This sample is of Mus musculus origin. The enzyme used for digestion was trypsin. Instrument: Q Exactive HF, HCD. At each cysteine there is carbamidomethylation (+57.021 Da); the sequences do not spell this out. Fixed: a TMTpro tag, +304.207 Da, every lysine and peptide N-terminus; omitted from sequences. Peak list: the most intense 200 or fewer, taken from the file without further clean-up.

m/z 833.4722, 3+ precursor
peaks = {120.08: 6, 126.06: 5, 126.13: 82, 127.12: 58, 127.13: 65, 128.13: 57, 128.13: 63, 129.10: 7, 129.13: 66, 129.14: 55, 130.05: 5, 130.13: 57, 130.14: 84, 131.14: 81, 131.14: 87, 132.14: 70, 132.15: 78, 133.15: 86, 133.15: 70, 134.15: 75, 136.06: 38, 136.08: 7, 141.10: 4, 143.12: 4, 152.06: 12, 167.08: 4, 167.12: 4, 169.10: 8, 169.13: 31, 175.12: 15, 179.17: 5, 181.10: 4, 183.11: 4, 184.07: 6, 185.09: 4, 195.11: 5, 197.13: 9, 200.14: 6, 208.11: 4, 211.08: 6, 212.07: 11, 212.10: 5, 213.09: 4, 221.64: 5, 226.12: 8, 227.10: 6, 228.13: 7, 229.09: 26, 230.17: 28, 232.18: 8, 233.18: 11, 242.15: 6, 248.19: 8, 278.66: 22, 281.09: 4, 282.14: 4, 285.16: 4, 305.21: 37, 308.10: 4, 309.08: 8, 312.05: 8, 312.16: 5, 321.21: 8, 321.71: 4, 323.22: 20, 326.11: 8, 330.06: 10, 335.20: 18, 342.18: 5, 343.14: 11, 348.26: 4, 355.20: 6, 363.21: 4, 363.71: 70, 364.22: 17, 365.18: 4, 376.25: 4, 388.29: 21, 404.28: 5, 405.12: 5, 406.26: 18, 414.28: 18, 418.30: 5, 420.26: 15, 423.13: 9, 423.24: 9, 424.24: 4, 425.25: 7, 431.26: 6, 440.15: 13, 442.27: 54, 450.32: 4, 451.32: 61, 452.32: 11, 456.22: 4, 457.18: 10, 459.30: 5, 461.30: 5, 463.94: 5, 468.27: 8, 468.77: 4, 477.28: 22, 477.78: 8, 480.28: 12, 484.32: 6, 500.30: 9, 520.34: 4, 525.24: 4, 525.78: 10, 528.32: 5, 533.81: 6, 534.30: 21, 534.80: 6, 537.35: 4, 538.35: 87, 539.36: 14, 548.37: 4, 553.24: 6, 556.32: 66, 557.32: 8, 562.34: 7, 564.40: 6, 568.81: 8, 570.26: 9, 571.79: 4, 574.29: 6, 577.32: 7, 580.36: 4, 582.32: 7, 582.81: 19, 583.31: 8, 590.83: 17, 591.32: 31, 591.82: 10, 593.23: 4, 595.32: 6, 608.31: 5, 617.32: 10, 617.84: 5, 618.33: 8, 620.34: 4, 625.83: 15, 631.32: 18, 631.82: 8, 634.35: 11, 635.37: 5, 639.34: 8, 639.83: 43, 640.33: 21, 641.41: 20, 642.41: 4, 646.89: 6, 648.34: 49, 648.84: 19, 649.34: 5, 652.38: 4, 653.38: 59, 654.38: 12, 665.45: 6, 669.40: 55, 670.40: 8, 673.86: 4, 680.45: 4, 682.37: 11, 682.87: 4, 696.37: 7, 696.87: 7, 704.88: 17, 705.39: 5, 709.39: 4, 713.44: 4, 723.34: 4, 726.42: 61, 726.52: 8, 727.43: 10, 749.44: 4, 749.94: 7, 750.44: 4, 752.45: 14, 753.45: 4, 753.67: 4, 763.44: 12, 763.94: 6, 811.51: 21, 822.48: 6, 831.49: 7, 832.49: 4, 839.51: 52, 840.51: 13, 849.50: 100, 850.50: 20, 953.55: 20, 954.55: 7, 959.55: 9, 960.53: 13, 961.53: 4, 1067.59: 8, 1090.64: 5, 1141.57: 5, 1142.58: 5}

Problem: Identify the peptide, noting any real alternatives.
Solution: HNLGINNNNILQPVDSK (firm, 99%)

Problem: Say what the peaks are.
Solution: y5 (849.50); reporter ion (131.14); y2 (538.35); reporter ion (133.15); reporter ion (130.14); reporter ion (126.13); reporter ion (131.14); reporter ion (132.15); reporter ion (134.15); reporter ion (132.14); b4 2+ (363.71); reporter ion (133.15); b2 (556.32); reporter ion (129.13); reporter ion (127.13); reporter ion (128.13); b4 (726.42); y1 (451.32); y3 (653.38); reporter ion (127.12); reporter ion (130.13); reporter ion (128.13); b3 (669.40); reporter ion (129.14); b1 (442.27); b5 (839.51); b9 2+ (648.34); b9-NH3 2+ (639.83); whole tag (305.21); int PV-CO (169.13); b8 2+ (591.32); int NN (229.09); b6 2+ (477.28); b2 2+ (278.66); a5 (811.51); b7 2+ (534.30); b9-NH3 2+ M+1 (640.33); b6 (953.55); a3 (641.41); y5 M+1 (850.50); b9 2+ M+1 (648.84); b8-NH3 2+ (582.81); a1 (414.28); b3 2+ (335.20); b10 2+ (704.88); b4 2+ M+1 (364.22); b5 2+ (420.26); y4 (752.45); y2 M+1 (539.36); y6-NH3 (960.53); b5 M+1 (840.51); y6-H2O 2+ (480.28); y3 M+1 (654.38); y1 M+1 (452.32); int NNN (343.14); b7-NH3 2+ (525.78); b8 2+ M+1 (591.82); int NNNN (457.18); b4 M+1 (727.43); y6-H2O (959.55); int PV (197.13); b7 (1067.59); b6 2+ M+1 (477.78); b6-H2O 2+ (468.27); b9-H2O 2+ (639.34); int QP (226.12); b8-NH3 2+ M+1 (583.31); b3 M+1 (670.40); b2 M+1 (557.32); int NL (228.13); b10-NH3 2+ (696.37); b10-NH3 2+ M+1 (696.87); y5 2+ (425.25); y5-H2O (831.49); b6 M+1 (954.55); b8-H2O 2+ (582.32); int NL-CO (200.14); int LQ (242.15); b4-NH3 2+ (355.20); b5-NH3 (822.48); b7 2+ M+1 (534.80); y7 (1090.64); y3-H2O (635.37); int PVD (312.16); b1 2+ (221.64); b10 2+ M+1 (705.39); b9 2+ M+2 (649.34); a2 (528.32); int INN (342.18); y2-H2O (520.34); a3 M+1 (642.41); b3-NH3 (652.38); y5-H2O M+1 (832.49); y4 M+1 (753.45); int NLG (285.16); y6-NH3 M+1 (961.53); int INNN (456.22); b6-NH3 2+ (468.77); b4-NH3 (709.39)

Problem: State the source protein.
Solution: Macoilin (Maco1, Q7TQE6), residues 266 to 282.